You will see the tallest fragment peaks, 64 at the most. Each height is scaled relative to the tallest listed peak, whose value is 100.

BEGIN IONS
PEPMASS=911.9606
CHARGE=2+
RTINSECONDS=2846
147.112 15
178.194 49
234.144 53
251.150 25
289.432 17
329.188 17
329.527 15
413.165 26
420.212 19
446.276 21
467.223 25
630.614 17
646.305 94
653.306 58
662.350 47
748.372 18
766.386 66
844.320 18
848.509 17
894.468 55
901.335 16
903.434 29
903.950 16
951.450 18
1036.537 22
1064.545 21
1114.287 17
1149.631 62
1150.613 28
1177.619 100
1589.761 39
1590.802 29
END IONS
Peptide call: SRPASPEPELLPEADSK (prob. 90%)
Elemental formula: C78H127N21O29
Theoretical neutral mass: 1821.9109 Da
Error: -2.3 ppm
Intensity explained: 49%
Bond coverage: 6 of 16
Protein match: Kinesin-like protein KIF1A (KIF1A, Q12756)
Taxon: Homo sapiens
Cleavage: one end was not made by the enzyme
Residues whose order the peaks leave open: S1-E9, P12-E13, A14-D15
Annotation:
| m/z | ion |
|---|---|
| 147.112 | y1 |
| 234.144 | y2 |
| 413.165 | int(PEAD) |
| 420.212 | y4 |
| 467.223 | b9-H2O++ |
| 646.305 | y6 |
| 903.434 | precursor-NH3++ |
| 951.450 | b9 |
| 1036.537 | a10 |
| 1064.545 | b10 |
| 1149.631 | a11 |
| 1177.619 | b11 |
| 1589.761 | b15 |

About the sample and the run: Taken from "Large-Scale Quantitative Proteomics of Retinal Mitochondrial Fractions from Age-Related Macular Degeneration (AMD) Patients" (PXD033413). The specimen is from Homo sapiens. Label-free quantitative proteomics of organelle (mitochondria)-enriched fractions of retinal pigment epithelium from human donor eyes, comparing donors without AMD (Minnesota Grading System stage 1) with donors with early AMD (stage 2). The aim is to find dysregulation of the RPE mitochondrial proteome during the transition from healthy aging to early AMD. Experimental condition: material: retinal pigment epithelium, organelle-enriched fraction; clinical group: early AMD (Minnesota Grading System stage 2). Cleavage enzyme: trypsin. Instrument used: Orbitrap Fusion Lumos.